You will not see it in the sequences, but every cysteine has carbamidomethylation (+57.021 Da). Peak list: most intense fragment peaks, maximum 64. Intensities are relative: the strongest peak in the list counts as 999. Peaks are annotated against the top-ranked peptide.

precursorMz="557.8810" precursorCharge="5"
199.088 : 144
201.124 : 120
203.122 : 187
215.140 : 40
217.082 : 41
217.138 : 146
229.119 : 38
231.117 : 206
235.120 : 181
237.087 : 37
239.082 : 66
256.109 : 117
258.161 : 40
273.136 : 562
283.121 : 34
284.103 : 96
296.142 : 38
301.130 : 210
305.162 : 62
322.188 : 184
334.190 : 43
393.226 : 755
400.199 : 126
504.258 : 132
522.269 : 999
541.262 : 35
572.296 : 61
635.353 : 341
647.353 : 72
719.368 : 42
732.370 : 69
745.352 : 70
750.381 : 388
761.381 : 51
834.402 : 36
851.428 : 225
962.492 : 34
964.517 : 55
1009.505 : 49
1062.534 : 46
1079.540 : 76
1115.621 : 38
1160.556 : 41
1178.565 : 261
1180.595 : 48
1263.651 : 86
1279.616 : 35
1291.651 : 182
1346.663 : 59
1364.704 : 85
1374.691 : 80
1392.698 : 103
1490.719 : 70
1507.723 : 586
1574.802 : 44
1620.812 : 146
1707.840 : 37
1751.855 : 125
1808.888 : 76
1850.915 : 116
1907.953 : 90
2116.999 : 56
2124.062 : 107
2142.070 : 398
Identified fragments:
m/z 201.124: VT internal
m/z 203.122: VM-CO internal
m/z 215.140: IT internal
m/z 217.082: TD internal
m/z 229.119: DI internal
m/z 231.117: VM internal
m/z 235.120: PH internal
m/z 273.136: a2
m/z 283.121: b2-H2O
m/z 284.103: b2-NH3
m/z 301.130: b2
m/z 305.162: y2-NH3
m/z 322.188: y2
m/z 334.190: PHV internal
m/z 393.226: y3
m/z 400.199: b3
m/z 504.258: y4-H2O
m/z 522.269: y4
m/z 572.296: PHVTH internal
m/z 635.353: y5
m/z 719.368: PHVTHF internal
m/z 732.370: y6-H2O
m/z 750.381: y6
m/z 834.402: y7-NH3
m/z 851.428: y7
m/z 964.517: y8
m/z 1009.505: b17-H2O 2+
m/z 1062.534: y18-H2O 2+
m/z 1079.540: y9
m/z 1180.595: y10
m/z 1291.651: y11-NH3
m/z 1707.840: y14
m/z 1808.888: y15
m/z 1907.953: y16
m/z 2124.062: y18-H2O
m/z 2142.070: y18
Interpretation: NWVMIPHVTHFDKTDITDLEAFR (confidence 0.99)
Share of listed intensity explained: 70%
Backbone bonds with an ion: 15 of 22
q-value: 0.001
Order taken from the database: N1-W2, M4-I5, P6-H7, H10-K13, F22-R23

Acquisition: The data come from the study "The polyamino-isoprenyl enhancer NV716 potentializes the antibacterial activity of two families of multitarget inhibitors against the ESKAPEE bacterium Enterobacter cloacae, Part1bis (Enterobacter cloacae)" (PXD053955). Organism: Enterobacter cloacae. Digestion protease: trypsin. The mass spectrometer was Q Exactive Plus. These are deconvoluted peaks, so an ion of higher charge, the precursor included, can appear at its 1+ m/z.